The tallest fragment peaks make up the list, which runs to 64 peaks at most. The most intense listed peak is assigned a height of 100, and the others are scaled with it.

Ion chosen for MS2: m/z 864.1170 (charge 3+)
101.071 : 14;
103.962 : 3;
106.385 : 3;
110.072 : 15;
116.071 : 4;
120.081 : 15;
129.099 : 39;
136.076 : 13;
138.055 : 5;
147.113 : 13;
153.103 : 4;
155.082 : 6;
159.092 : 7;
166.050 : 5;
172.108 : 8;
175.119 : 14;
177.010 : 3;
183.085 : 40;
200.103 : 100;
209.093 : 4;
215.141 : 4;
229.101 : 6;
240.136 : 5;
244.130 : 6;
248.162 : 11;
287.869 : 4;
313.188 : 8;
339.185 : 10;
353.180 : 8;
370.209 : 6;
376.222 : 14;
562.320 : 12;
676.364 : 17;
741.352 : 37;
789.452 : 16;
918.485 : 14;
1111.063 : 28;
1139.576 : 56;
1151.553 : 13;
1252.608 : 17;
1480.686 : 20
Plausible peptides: {"AQLGPLQQHLQDSQQEINSVQTK": 0.90}
Modifications: none; Elemental formula: C109H180N34O39; Theoretical neutral mass: 2589.3147 Da; Explained intensity: 56%; Backbone bonds with an ion: 10 of 22; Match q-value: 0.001; Precursor neutral mass: 2589.329 Da
Fragment ions: y(1) 147.113; y(2) 248.162; y(3) 376.222; y(5) 562.320; y(6) 676.364; y(7) 789.452; y(8) 918.485; y(19)^2 1111.063; y(20)^2 1139.576; b(2) 200.103; b(3) 313.188; b(4) 370.209; y(2)-17^2 116.071; b(4)-17 353.180; a(2) 172.108; int. GP 155.082; imm. Q 101.071; imm. H 110.072

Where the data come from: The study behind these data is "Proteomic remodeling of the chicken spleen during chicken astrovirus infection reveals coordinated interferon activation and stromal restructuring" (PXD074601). The sample was prepared from Gallus gallus. Conditions of this sample: strain: specific-pathogen-free White Leghorn; material: spleen; time: 4 days post-infection. Proteins were digested with trypsin. Mass spectrometer: Q Exactive.